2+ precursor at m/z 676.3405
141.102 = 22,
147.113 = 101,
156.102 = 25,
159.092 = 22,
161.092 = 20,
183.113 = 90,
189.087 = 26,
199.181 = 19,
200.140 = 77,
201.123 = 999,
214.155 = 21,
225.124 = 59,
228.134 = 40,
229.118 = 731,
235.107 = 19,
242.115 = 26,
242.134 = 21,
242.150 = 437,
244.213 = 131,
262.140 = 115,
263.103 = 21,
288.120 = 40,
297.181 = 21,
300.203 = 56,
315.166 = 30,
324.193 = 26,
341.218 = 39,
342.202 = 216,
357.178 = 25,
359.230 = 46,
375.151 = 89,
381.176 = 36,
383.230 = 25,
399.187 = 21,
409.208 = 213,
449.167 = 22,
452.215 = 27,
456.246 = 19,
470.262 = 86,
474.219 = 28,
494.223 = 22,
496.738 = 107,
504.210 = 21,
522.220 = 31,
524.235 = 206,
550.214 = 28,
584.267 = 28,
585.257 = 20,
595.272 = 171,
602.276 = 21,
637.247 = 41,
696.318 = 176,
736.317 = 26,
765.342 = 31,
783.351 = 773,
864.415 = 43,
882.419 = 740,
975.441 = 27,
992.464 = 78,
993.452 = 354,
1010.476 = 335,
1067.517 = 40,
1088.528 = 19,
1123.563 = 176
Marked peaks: 147.113 y1 | 262.140 y2 | 409.208 y3 | 524.235 y4 | 595.272 y5 | 696.318 y6 | 783.351 y7 | 882.419 y8 | 1010.476 y9 | 1123.563 y10 | 229.118 b2 | 342.202 b3 | 470.262 b4 | 765.342 y7-H2O | 864.415 y8-H2O | 992.464 y9-H2O | 993.452 y9-NH3 | 496.738 y9-H2O++ | 324.193 b3-H2O | 201.123 a2 | 161.092 int(ST-CO) | 189.087 int(ST) | 200.140 int(QV-CO) | 214.155 int(IQ-CO) | 228.134 int(QV) | 235.107 int(DF-CO) | 242.150 int(IQ) | 263.103 int(DF) | 288.120 int(TAD) | 315.166 int(QVS) | 341.218 int(IQV) | 375.151 int(STAD) | 449.167 int(ADFD)
Ranked matches:
  DIIQVSTADFDK - secure, 99%
Mods: none
Formula: C59H94N14O22
Theoretical neutral mass: 1350.6667 Da
Error: -0.2 ppm
Cleavages seen: 10 of 11
Protein match: Uncharacterized protein (EHI_069560, C4LWP4)
Organism: Entamoeba histolytica
Observed mass: 1350.666 Da
Order taken from the database: D1-I2

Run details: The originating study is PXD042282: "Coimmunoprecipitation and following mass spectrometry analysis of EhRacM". The sample was prepared from Entamoeba histolytica HM-1:IMSS. Sample details: strain: HM-1:IMSS; material: trophozoites; genotype: empty vector (pEhEx-HA mock); treatment: DSP crosslinking; medium: BIS medium; extract: anti-HA co-immunoprecipitation eluate. The proteins had been digested by trypsin. Instrument: Orbitrap Fusion Lumos.